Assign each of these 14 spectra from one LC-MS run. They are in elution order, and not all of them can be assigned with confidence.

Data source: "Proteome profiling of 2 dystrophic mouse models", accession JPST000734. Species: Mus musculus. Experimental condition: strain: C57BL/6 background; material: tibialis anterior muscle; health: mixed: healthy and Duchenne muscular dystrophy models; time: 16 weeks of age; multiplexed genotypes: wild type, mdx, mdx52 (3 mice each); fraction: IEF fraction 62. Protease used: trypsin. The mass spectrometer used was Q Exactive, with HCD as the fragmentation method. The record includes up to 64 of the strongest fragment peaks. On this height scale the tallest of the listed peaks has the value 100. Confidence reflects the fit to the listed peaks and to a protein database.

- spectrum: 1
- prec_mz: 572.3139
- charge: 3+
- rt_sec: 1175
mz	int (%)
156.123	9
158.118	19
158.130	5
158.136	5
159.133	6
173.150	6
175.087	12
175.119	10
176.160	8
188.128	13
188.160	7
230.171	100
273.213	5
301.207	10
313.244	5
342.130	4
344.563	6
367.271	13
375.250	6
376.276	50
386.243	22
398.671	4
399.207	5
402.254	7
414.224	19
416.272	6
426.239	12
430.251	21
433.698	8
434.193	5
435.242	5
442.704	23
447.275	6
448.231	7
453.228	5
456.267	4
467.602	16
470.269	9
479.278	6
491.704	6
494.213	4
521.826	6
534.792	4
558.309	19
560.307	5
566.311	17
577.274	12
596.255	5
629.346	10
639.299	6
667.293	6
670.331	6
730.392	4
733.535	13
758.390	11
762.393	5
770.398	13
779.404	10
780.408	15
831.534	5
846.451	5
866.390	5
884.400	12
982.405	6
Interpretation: no confident match
Neutral mass: 1713.920 Da

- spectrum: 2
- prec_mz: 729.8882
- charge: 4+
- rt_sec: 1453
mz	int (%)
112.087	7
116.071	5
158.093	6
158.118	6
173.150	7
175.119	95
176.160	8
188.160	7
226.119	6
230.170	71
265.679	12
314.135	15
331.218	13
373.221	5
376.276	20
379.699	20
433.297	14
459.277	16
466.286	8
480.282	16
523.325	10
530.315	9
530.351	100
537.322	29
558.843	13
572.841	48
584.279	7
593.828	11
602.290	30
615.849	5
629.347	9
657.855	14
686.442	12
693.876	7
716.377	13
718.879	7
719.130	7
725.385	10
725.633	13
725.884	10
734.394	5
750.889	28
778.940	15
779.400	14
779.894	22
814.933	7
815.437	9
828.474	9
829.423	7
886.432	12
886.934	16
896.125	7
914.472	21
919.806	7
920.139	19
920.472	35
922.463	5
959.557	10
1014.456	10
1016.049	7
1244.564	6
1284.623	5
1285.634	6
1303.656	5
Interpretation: (tmt)-TQAGEK(tmt)APTDVVTQGSERPQSDR with an M+1 precursor
ID confidence: secure
Neutral mass: 2915.524 Da (M+1 peak)
Order not shown by the fragments: G4-E5, P8-V11, T13-E17, P19-D22
What each peak is: 175.12 -> y1; 230.17 -> tag ion; 572.84 -> b7++; 602.29 -> y5; 537.32 -> b6++; 914.47 -> b22+++; 379.70 -> y6++; 459.28 -> b2; 886.93 -> y16++ isotope; 314.14 -> PTD internal; 778.94 -> b11++; 716.38 -> b5; 725.63 -> prec-NH3++++ isotope; 331.22 -> b1; 886.43 -> y16++; 725.88 -> prec-NH3++++ 2nd isotope; 725.39 -> prec-NH3++++; 1014.46 -> y9-NH3; 530.32 -> b3; 828.47 -> b12++; 584.28 -> y5-H2O; 112.09 -> immonium R-NH3; 158.09 -> y1-NH3

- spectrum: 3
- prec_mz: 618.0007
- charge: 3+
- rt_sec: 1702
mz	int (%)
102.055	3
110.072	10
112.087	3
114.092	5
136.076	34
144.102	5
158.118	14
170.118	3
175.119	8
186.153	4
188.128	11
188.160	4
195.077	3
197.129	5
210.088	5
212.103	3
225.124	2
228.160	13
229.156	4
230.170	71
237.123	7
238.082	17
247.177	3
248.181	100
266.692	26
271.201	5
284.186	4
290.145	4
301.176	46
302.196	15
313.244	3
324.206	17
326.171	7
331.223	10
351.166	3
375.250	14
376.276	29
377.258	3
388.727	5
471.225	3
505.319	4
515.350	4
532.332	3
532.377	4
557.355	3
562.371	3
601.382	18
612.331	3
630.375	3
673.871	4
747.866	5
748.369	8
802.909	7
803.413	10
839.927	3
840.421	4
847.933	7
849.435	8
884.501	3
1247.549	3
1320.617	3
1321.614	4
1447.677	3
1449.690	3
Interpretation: unidentified
Neutral mass: 1850.980 Da

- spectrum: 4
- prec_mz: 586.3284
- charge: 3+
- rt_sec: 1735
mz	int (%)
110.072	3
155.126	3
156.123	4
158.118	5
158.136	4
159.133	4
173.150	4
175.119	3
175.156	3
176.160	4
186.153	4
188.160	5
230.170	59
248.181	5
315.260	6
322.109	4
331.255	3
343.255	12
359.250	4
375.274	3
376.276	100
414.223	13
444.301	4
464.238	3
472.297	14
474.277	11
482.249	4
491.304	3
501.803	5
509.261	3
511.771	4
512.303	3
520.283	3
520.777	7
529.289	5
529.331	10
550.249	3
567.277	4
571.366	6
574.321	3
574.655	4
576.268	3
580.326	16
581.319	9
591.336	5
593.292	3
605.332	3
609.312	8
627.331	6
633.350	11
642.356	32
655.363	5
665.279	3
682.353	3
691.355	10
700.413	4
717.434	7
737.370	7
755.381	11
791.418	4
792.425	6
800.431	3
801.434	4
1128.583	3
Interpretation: not identified
Neutral mass: 1755.963 Da

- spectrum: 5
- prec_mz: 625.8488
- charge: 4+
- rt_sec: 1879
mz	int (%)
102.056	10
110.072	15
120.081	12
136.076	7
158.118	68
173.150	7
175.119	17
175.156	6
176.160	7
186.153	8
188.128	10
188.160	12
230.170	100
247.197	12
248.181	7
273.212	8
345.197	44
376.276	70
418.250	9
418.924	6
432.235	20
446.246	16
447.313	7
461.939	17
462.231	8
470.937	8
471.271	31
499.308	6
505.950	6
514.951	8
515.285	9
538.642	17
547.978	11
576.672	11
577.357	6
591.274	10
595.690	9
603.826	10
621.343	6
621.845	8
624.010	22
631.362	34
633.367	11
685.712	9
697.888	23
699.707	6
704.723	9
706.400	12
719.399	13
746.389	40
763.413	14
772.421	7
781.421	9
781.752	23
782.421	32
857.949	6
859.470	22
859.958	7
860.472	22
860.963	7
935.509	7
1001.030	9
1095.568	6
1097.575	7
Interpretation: (tmt)-DTPPK(tmt)REEMVLDD(-h2o)SAK(tmt)
ID confidence: favoured
Close rivals: (tmt)-DTPPK(tmt)REEMVLDDS(-h2o)AK(tmt) (outside chance)
Neutral mass: 2499.366 Da
What each peak is (top candidate): 230.17 -> tag ion; 376.28 -> y1; 345.20 -> b1; 746.39 -> y5; 631.36 -> y4; 471.27 -> b8+++; 697.89 -> b8-NH3++; 624.01 -> b12+++; 860.47 -> y6 isotope; 859.47 -> y6; 446.25 -> b2; 763.41 -> b9-NH3++; 719.40 -> y15+++; 706.40 -> b8++; 633.37 -> b7-NH3++; 547.98 -> b10+++; 102.06 -> immonium E; 515.29 -> b9+++ isotope; 418.25 -> a2; 685.71 -> y14+++; 514.95 -> b9+++; 447.31 -> y2; 935.51 -> b12++; 577.36 -> b6++; 499.31 -> b5++; 621.34 -> prec-H2O++++

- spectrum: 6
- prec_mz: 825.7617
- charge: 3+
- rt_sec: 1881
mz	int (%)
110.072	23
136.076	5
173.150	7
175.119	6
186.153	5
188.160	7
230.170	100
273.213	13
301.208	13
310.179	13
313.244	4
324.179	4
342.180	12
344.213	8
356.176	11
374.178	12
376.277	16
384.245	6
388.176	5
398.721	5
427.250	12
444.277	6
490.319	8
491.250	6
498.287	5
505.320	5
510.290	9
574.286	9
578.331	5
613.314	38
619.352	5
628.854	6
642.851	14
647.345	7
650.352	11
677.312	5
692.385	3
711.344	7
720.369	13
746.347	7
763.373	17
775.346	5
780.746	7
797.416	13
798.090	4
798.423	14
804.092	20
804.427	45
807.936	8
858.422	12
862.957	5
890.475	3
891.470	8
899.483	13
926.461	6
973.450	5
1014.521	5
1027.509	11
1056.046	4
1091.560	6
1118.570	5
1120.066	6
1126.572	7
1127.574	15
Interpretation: (tmt)-AM(ox)NDQGK(tmt)EVTEFC(cam)NK(tmt) with an M+1 precursor
ID confidence: secure
Neutral mass: 2474.263 Da (M+1 peak)
Order not shown by the fragments: M2-D4, Q5-E8
What each peak is: 230.17 -> tag ion; 804.43 -> prec-CH4SO+++ isotope; 613.31 -> b4-CH4SO; 804.09 -> prec-CH4SO+++; 376.28 -> y1; 1127.57 -> y7 isotope; 798.42 -> y9-NH3++; 797.42 -> y4; 899.48 -> y11++; 273.21 -> a1; 301.21 -> b1; 1027.51 -> y6; 650.35 -> y3; 490.32 -> y2; 1126.57 -> y7; 926.46 -> y5; 384.25 -> b2-CH4SO; 498.29 -> b3-CH4SO; 677.31 -> b4; 890.48 -> y11-H2O++

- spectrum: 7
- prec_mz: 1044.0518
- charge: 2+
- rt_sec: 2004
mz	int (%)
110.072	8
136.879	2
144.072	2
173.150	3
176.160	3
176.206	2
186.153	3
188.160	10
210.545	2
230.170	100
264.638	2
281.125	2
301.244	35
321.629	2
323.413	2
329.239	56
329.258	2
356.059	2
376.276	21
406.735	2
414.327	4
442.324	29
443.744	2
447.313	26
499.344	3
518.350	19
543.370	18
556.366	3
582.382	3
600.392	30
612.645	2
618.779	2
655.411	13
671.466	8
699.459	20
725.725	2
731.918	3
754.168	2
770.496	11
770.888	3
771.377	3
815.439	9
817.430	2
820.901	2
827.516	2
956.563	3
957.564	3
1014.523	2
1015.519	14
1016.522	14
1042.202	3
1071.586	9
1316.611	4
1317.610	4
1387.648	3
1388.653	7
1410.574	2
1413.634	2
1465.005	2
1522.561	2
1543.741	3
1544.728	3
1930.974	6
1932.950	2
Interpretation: (tmt)-VLTGVAGEDAEC(cam)HAAK(tmt) with an M+1 precursor
ID confidence: probable
Neutral mass: 2086.089 Da (M+1 peak)
Order not shown by the fragments: A10-E11
What each peak is: 230.17 -> tag ion; 329.24 -> b1; 301.24 -> a1; 600.39 -> b4; 442.32 -> b2; 447.31 -> y2; 376.28 -> y1; 699.46 -> b5; 518.35 -> y3; 543.37 -> b3; 1016.52 -> y7 isotope; 1015.52 -> y7; 655.41 -> y4; 770.50 -> b6; 1071.59 -> b9; 815.44 -> y5; 110.07 -> immonium H; 671.47 -> a5; 1388.65 -> y11 isotope; 1317.61 -> y10 isotope; 1316.61 -> y10; 414.33 -> a2; 582.38 -> b4-H2O; 957.56 -> b8 isotope; 956.56 -> b8; 1387.65 -> y11; 1543.74 -> y13; 827.52 -> b7

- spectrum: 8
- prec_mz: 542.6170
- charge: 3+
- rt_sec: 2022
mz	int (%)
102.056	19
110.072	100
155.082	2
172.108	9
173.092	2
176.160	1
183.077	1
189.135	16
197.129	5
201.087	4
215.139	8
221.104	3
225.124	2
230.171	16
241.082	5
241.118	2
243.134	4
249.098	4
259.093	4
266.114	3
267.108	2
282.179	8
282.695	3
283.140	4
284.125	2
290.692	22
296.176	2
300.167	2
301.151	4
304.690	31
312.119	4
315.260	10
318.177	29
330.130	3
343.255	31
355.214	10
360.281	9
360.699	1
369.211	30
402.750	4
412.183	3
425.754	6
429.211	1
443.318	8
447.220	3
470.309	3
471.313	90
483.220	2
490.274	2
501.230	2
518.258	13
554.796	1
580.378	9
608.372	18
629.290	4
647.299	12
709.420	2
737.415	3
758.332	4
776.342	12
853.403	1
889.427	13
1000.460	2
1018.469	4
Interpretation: (tmt)-IQHELEEAEER(me)
ID confidence: uncertain
Close rivals: (tmt)-LQHELEEAEER(me) (uncertain); (tmt)-IQHELEEAEE(me)R (outside chance)
Neutral mass: 1624.829 Da
What each peak is (top candidate): 110.07 -> immonium H; 471.31 -> b2; 343.26 -> b1; 304.69 -> b3++; 369.21 -> b4++; 318.18 -> y2; 102.06 -> immonium E; 608.37 -> b3; 230.17 -> tag ion; 189.14 -> y1; 518.26 -> y4; 889.43 -> y7; 647.30 -> y5; 776.34 -> y6; 315.26 -> a1; 580.38 -> a3; 172.11 -> y1-NH3; 443.32 -> a2; 215.14 -> EL-CO internal; 425.75 -> b5++; 241.08 -> EE-H2O internal; 249.10 -> HE-H2O internal; 201.09 -> EA internal; 259.09 -> EE internal; 301.15 -> y2-NH3; 1018.47 -> y8; 312.12 -> EEA-H2O internal; 758.33 -> y6-H2O; 629.29 -> y5-H2O; 243.13 -> EL internal; 330.13 -> EEA internal; 737.42 -> b4; 447.22 -> y3; 296.18 -> b3-NH3++; 1000.46 -> y8-H2O; 173.09 -> EA-CO internal; 300.17 -> y2-H2O; 225.12 -> EL-H2O internal; 501.23 -> y4-NH3; 267.11 -> HE internal; 490.27 -> b6++; 709.42 -> a4; 183.08 -> EA-H2O internal; 360.70 -> b4-NH3++; 429.21 -> y3-H2O; 554.80 -> b7++

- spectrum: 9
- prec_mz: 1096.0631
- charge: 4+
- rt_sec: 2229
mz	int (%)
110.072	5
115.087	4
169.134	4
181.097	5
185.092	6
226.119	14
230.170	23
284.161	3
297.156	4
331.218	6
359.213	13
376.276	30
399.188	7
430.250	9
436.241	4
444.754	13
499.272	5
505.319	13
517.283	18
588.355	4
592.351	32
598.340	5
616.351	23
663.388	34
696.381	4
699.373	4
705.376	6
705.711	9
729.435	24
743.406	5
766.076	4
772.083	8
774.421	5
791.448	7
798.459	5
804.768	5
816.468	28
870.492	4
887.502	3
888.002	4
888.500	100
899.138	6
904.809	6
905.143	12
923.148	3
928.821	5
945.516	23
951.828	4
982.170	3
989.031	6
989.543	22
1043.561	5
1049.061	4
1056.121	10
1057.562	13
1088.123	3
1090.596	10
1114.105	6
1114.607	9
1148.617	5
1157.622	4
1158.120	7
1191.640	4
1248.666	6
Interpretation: (tmt)-EASVLSPTATSSGK(tmt)DSHISPVSDAC(cam)STGTTTPQASEK(tmt) with an M+2 precursor
ID confidence: secure
Neutral mass: 4380.223 Da (M+2 peak)
Order not shown by the fragments: P7-K14, P20-D23, A24-T27
What each peak is: 888.50 -> y6; 663.39 -> y4; 592.35 -> y3; 376.28 -> y1; 816.47 -> b6; 729.44 -> b5; 230.17 -> tag ion; 945.52 -> b15++; 616.35 -> b4; 989.54 -> y7; 517.28 -> b3; 226.12 -> PQ internal; 444.75 -> y6++; 505.32 -> y2; 359.21 -> b1; 1057.56 -> b17++; 905.14 -> b23+++ isotope; 1090.60 -> y8; 1114.61 -> b18++ isotope; 430.25 -> b2; 705.71 -> b17+++ isotope; 772.08 -> b19+++; 1158.12 -> b19++ isotope; 791.45 -> y5; 399.19 -> PVSD internal; 904.81 -> b23+++; 185.09 -> SP internal; 1248.67 -> y10; 331.22 -> a1; 1114.11 -> b18++; 989.03 -> b16++; 705.38 -> b17+++; 598.34 -> b4-H2O; 774.42 -> y5-NH3; 798.46 -> b6-H2O; 1148.62 -> b19-H2O++; 110.07 -> immonium H; 499.27 -> b3-H2O; 297.16 -> PQA internal; 1157.62 -> b19++; 888.00 -> b14++; 436.24 -> y6-NH3++; 588.36 -> a4; 870.49 -> y6-H2O; 1191.64 -> y9; 284.16 -> SPV internal

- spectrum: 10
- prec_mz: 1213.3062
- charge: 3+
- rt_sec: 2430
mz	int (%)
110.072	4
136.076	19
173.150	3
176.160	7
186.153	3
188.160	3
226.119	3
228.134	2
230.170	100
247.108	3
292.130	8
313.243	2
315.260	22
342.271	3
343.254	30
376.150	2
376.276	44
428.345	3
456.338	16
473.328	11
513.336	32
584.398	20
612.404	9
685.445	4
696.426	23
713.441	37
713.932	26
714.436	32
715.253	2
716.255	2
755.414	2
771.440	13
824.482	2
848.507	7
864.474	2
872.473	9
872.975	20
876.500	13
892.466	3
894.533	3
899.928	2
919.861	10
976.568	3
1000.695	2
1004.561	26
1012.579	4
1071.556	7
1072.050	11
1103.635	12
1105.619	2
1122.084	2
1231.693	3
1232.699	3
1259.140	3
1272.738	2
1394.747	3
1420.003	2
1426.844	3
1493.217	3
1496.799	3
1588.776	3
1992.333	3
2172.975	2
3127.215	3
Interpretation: (tmt)-ILQEYQVQYTPQGDSDDGK(tmt)GNQTVHK(tmt) with an M+2 precursor
ID confidence: probable
Close rivals: (tmt)-ILQEYQVQYTPQ(deam)GDSDDGK(tmt)GNQTVHK(tmt) with an M+1 precursor (outside chance)
Neutral mass: 3636.897 Da (M+2 peak)
Order not shown by the fragments: T10-D14, S15-D16, G18-K19, G20-T23
What each peak is (top candidate): 230.17 -> tag ion; 376.28 -> y1; 713.44 -> b4; 513.34 -> y2; 714.44 -> y9++ isotope; 343.25 -> b1; 713.93 -> y9++; 1004.56 -> b6; 315.26 -> a1; 584.40 -> b3; 872.98 -> y12++ isotope; 136.08 -> immonium Y; 456.34 -> b2; 876.50 -> b5; 771.44 -> y10++; 1103.64 -> b7; 612.40 -> y3; 872.47 -> y12++; 292.13 -> YQ internal; 848.51 -> a5; 1012.58 -> y7; 685.45 -> a4; 110.07 -> immonium H; 1426.84 -> y9; 1394.75 -> b9; 1232.70 -> b8 isotope; 976.57 -> a6; 226.12 -> PQ internal; 428.35 -> a2; 1231.69 -> b8; 228.13 -> QV internal; 824.48 -> y5-NH3

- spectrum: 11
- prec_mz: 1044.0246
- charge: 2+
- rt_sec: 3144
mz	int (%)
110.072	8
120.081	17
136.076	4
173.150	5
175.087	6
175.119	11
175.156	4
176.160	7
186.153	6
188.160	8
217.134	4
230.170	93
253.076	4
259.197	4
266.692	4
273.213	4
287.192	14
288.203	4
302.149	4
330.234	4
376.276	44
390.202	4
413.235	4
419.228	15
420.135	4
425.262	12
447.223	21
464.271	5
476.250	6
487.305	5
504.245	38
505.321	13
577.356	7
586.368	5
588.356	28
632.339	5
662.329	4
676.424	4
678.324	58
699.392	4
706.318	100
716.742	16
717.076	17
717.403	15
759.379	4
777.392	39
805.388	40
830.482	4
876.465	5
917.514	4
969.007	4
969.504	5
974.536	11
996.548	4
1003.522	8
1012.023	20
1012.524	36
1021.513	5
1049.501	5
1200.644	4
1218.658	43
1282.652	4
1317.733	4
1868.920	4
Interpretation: (tmt)-GC(cam)GW(ox)VPFGSLEM(ox)EK(tmt)
ID confidence: probable
Neutral mass: 2086.035 Da
Order not shown by the fragments: P6-F7, G8-M12
What each peak is: 706.32 -> b4; 230.17 -> tag ion; 678.32 -> a4; 376.28 -> y1; 1218.66 -> y9-CH4SO; 805.39 -> b5; 777.39 -> a5; 504.25 -> b3; 1012.52 -> prec-CH4SO++ isotope; 588.36 -> y3-CH4SO; 447.22 -> b2; 1012.02 -> prec-CH4SO++; 120.08 -> immonium F; 419.23 -> a2; 717.40 -> y4-CH4SO; 287.19 -> b1; 505.32 -> y2; 974.54 -> y7-CH4SO; 476.25 -> a3; 876.47 -> y5-H2O; 1049.50 -> b7; 487.31 -> y2-H2O; 1021.51 -> y7-NH3; 259.20 -> a1; 830.48 -> y5-CH4SO; 302.15 -> PFG internal; 420.14 -> C(cam)GW(ox) internal; 917.51 -> y6-CH4SO; 1282.65 -> y9; 1317.73 -> y10-CH4SO

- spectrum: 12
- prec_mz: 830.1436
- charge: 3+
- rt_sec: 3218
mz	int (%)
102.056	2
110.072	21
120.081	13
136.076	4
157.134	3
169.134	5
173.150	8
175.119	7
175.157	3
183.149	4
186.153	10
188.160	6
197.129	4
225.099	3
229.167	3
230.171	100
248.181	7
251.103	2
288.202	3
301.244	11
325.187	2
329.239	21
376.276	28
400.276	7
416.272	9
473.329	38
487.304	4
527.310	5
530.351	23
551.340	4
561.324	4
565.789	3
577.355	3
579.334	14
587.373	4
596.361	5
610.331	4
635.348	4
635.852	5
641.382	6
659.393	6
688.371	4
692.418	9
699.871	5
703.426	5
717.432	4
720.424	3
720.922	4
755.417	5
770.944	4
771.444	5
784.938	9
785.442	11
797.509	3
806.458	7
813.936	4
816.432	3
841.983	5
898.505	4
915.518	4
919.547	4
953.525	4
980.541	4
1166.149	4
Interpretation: (tmt)-VSYIFNEK(tmt)EIFEGPK(tmt) with an M+1 precursor
ID confidence: secure
Neutral mass: 2487.409 Da (M+1 peak)
Order not shown by the fragments: F5-N6
What each peak is: 230.17 -> tag ion; 473.33 -> y2; 376.28 -> y1; 530.35 -> y3; 329.24 -> b1; 579.33 -> b3; 120.08 -> immonium F; 785.44 -> b9++ isotope; 301.24 -> a1; 784.94 -> b9++; 692.42 -> b4; 416.27 -> b2; 806.46 -> y5; 641.38 -> y4-H2O; 659.39 -> y4; 703.43 -> y8++; 136.08 -> immonium Y; 720.92 -> b8++ isotope; 953.53 -> b6; 551.34 -> a3; 561.32 -> b3-H2O; 919.55 -> y6; 898.51 -> y11++; 720.42 -> b8++; 102.06 -> immonium E; 251.10 -> SY internal

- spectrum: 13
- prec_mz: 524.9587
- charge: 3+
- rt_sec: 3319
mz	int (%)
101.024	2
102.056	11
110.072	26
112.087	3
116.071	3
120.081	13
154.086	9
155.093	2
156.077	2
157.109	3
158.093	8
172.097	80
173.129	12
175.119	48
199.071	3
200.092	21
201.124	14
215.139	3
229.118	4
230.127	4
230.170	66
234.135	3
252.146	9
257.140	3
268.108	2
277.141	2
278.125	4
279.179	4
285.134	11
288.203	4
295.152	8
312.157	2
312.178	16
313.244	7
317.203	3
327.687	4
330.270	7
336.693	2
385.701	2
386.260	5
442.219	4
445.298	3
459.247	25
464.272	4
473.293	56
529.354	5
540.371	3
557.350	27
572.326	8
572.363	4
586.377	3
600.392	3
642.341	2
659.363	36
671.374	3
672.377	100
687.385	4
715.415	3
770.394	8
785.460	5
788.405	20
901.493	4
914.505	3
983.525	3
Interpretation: (tmt)-VK(succ)DLESLFHR
ID confidence: probable
Neutral mass: 1571.854 Da
Order not shown by the fragments: V1-K2
What each peak is: 672.38 -> b3; 230.17 -> tag ion; 175.12 -> y1; 659.36 -> y5; 557.35 -> b2; 110.07 -> immonium H; 459.25 -> y3; 788.41 -> y6; 312.18 -> y2; 201.12 -> SL internal; 120.08 -> immonium F; 173.13 -> SL-CO internal; 102.06 -> immonium E; 285.13 -> FH internal; 572.33 -> y4; 158.09 -> y1-NH3; 295.15 -> y2-NH3; 770.39 -> y6-H2O; 785.46 -> b4; 529.35 -> a2; 442.22 -> y3-NH3; 230.13 -> y3++; 901.49 -> y7; 327.69 -> b3-H2O++; 229.12 -> DL internal; 279.18 -> b2++; 157.11 -> y1-H2O; 914.51 -> b5; 112.09 -> immonium R-NH3; 983.53 -> b6-H2O; 257.14 -> FH-CO internal; 336.69 -> b3++; 642.34 -> y5-NH3; 385.70 -> y6-H2O++

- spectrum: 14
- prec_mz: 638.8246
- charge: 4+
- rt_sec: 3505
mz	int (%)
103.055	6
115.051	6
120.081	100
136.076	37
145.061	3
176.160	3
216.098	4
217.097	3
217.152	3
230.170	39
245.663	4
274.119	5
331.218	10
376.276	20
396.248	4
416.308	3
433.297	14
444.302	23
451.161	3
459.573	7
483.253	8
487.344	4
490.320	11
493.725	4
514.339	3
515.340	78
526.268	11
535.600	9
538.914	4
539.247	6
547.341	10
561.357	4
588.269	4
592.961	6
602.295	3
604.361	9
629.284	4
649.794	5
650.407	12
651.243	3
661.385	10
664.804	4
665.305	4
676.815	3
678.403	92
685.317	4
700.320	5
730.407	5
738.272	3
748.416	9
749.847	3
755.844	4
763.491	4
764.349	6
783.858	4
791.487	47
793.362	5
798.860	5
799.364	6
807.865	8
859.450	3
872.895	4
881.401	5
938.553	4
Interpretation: (tmt)-TLAYLFSGAAAAAEAESGGGGGK(tmt), carrying a calcium ion in place of two protons (+37.947 Da) at an undetermined site
ID confidence: probable
Neutral mass: 2551.269 Da
What each peak is: 120.08 -> immonium F; 678.40 -> b4; 515.34 -> b3; 791.49 -> b5; 230.17 -> tag ion; 136.08 -> immonium Y; 444.30 -> b2; 376.28 -> y1; 433.30 -> y2; 650.41 -> a4; 490.32 -> y3; 331.22 -> b1; 661.39 -> y6; 547.34 -> y4; 748.42 -> y7; 604.36 -> y5; 807.87 -> y17++; 799.36 -> y17-H2O++ isotope; 115.05 -> GG internal; 764.35 -> y16++; 700.32 -> y14++; 881.40 -> y18++; 798.86 -> y17-H2O++; 730.41 -> y7-H2O; 665.31 -> y13++ isotope; 629.28 -> y12++; 487.34 -> a3; 872.90 -> y18-NH3++; 216.10 -> SGA internal; 763.49 -> a5; 245.66 -> y3++; 664.80 -> y13++; 493.73 -> y9++; 938.55 -> b6; 145.06 -> SG internal; 217.15 -> y2++; 416.31 -> a2